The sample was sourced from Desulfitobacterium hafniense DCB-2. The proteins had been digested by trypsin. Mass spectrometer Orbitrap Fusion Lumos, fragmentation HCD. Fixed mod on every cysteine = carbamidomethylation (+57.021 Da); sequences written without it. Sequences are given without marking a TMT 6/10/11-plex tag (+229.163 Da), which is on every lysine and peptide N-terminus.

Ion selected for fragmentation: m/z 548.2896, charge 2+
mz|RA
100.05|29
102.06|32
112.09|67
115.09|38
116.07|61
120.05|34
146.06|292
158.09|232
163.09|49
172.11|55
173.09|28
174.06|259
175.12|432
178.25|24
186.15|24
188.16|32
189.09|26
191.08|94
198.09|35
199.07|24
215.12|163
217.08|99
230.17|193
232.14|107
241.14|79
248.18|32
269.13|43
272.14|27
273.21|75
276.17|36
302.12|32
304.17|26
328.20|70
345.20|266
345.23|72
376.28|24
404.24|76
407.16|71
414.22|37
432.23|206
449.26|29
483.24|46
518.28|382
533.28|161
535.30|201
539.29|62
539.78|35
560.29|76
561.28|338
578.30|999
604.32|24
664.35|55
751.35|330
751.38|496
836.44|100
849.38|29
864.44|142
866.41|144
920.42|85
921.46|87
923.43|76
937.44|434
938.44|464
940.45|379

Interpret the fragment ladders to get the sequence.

Precursor: m/z 548.2896; charge: 2+; neutral mass: 1094.565 Da.

y ions: C-terminus first, starting mass water plus a proton (19.018):
y1 175.12: +156.10 = R
y2 232.14: +57.02 = G
y3 345.23: +113.09 = L/I
y4 535.30: +190.07 = W(+3.99)
y5 664.35: +129.05 = E
y6 751.38: +87.03 = S
From the final y ion to the full peptide (MH+): 344.19 = D with the terminal +229.16

b series, N-terminal end first, starting from the mass of a proton (1.007):
b1 345.20: +344.19 = D with the terminal +229.16
b2 432.23: +87.03 = S
b3 561.28: +129.05 = E
b4 751.35: +190.07 = W(+3.99)
b5 864.44: +113.09 = L/I
b6 921.46: +57.02 = G
Spacing between the final b ion and MH+ minus water: 156.10 = R

The peptide DSEW[+3.9949]LGR is the match, with a theoretical mass of 1094.556 Da. The mass differences alone cannot distinguish L from I.

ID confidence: very likely, 90%
Peaks accounted for: 102.06 Imm-E; 112.09 Imm-R-NH3; 158.09 y1-NH3; 175.12 y1; 189.09 int. SE-CO; 199.07 int. SE-H2O; 215.12 y2-NH3; 217.08 int. SE; 230.17 tag ion; 232.14 y2; 276.17 int. W[+3.9949]L-CO; 304.17 int. W[+3.9949]L; 328.20 y3-NH3; 345.20 b1; 345.23 y3; 404.24 a2; 407.16 int. SEW[+3.9949]; 414.22 b2-H2O; 432.23 b2; 518.28 y4-NH3; 533.28 a3; 535.30 y4; 539.29 p-H2O++; 539.78 p-NH3++; 561.28 b3; 664.35 y5; 751.35 b4; 751.38 y6; 836.44 a5; 864.44 b5; 921.46 b6